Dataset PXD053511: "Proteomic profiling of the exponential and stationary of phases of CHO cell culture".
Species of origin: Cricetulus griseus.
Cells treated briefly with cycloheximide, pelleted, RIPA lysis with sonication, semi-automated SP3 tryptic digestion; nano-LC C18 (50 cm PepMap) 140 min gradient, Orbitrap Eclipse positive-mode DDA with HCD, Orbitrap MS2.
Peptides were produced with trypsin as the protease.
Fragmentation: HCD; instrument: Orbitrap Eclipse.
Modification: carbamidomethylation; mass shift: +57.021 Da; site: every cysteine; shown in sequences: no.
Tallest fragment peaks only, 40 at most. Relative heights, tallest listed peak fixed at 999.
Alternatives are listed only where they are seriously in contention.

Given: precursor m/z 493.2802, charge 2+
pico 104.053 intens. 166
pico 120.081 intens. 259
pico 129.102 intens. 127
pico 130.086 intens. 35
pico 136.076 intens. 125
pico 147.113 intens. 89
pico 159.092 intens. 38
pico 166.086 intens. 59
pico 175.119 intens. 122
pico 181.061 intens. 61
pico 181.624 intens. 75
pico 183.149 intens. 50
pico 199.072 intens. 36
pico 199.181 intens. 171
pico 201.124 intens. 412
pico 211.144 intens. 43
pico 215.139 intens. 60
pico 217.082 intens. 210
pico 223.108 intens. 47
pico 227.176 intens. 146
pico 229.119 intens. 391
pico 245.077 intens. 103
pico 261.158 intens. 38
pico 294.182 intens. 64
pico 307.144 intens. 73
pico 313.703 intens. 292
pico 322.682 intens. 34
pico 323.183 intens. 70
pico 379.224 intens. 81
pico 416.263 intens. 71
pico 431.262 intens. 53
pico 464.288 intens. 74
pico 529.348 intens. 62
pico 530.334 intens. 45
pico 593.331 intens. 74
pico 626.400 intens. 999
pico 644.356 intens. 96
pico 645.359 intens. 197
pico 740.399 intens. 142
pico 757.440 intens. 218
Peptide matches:
  DLMPLLQR (confidence 0.99)
PTMs: none
Molecular formula: C43H76N12O12S
Explained intensity: 59%
Protein: Steryl-sulfatase (LOC113838854, A0A9J7K1Z7)
Residues: 493-500
Protein's organism: Cricetulus griseus
Observed mass: 984.546 Da
Assigned peaks: 175.119 -> y1 +R; 416.263 -> y3 +LQ; 529.348 -> y4 +L; 626.400 -> y5 +P; 313.703 -> y5++; 757.440 -> y6 +M; 379.224 -> y6++; 229.119 -> b2 +DL; 201.124 -> a2; 183.149 -> internal PL-CO; 199.181 -> internal LL-CO; 211.144 -> internal PL; 227.176 -> internal LL; 104.053 -> imm M